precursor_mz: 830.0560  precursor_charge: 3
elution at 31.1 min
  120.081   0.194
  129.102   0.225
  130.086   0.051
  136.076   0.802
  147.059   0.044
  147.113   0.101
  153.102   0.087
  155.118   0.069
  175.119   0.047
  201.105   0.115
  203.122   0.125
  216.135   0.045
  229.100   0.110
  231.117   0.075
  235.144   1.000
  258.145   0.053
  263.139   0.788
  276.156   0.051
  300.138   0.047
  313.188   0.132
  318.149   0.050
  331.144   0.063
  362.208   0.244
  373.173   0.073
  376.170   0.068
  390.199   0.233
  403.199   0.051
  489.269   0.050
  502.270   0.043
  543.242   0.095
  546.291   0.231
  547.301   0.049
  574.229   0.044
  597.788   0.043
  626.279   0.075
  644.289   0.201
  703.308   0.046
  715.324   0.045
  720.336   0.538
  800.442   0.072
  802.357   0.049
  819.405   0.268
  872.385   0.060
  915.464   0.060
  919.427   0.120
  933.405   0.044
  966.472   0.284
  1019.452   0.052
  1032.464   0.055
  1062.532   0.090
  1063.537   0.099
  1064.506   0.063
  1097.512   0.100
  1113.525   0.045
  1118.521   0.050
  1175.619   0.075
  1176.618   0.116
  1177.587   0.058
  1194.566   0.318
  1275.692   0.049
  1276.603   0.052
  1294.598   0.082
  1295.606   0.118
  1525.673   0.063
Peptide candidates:
  YVVMSAPSKDDTPMFVC(pam)GVNEK 90%
Calculated monoisotopic mass: 2487.1484 Da
Error: -0.9 ppm
Matched intensity: 82%
Cleavages seen: 15 of 21
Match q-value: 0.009
Neutral mass: 2487.146 Da
Order not shown by the fragments: Y1-V2, M4-A6, P7-K9
Matched peaks:
immonium F 120.081
y1-H2O 129.102
y1-NH3 130.086
immonium Y 136.076
y1 147.113
int(PM-CO) 201.105
int(VM-CO) 203.122
int(SK) 216.135
int(PM) 229.100
int(VM) 231.117
a2 235.144
y2-H2O 258.145
b2 263.139
y2 276.156
int(VMS-H2O) 300.138
int(PSK) 313.188
int(VMS) 318.149
int(VC(pam)G) 331.144
b3 362.208
y3-NH3 373.173
int(PMF) 376.170
y3 390.199
y4 489.269
int(PSKDD) 543.242
y5 546.291
y10 2+ 597.788
int(PSKDDT) 644.289
y6-NH3 703.308
y6 720.336
y7 819.405
y16 2+ 919.427
y8 966.472
y9 1097.512
y20 2+ 1113.525
y10 1194.566
b12 1294.598
y11 1295.606
y13 1525.673

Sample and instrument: Proteolysis was carried out with trypsin. The instrument was Q Exactive HF, and the fragmentation method was HCD.